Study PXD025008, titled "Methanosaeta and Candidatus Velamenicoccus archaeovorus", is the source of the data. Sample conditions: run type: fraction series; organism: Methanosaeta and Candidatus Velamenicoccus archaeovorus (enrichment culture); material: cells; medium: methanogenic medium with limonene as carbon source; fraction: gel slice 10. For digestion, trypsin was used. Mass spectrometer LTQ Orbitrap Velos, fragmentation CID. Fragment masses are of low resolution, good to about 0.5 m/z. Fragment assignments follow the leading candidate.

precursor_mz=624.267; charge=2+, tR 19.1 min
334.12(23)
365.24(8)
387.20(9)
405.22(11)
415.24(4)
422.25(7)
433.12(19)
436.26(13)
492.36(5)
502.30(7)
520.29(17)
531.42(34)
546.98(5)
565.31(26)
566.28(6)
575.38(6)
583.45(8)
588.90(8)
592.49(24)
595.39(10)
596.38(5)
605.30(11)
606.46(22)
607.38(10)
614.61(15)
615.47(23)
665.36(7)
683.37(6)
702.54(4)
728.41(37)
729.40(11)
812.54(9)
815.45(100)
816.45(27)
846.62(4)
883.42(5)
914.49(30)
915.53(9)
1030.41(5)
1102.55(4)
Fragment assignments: 815.45 -> y7, 728.41 -> y6, 531.42 -> y9++, 914.49 -> y8, 816.45 -> y7 13C, 565.31 -> y5, 334.12 -> b3, 615.47 -> parent-H2O++, 433.12 -> b4, 520.29 -> b5, 436.26 -> y4, 405.22 -> a4, 729.40 -> y6 13C, 915.53 -> y8 13C, 365.24 -> y3, 588.90 -> y10++, 502.30 -> b5-H2O, 665.36 -> b6-H2O, 566.28 -> y5 13C, 683.37 -> b6, 883.42 -> b8, 1030.41 -> b9, 492.36 -> a5, 415.24 -> b4-H2O
Putative peptide: ADM(ox)VSYEAM(ox)AK
ID confidence: 99%
Formula: C51H82N12O20S2
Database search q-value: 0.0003
Neutral mass: 1246.519 Da
Residues the ladder does not order: A10-K11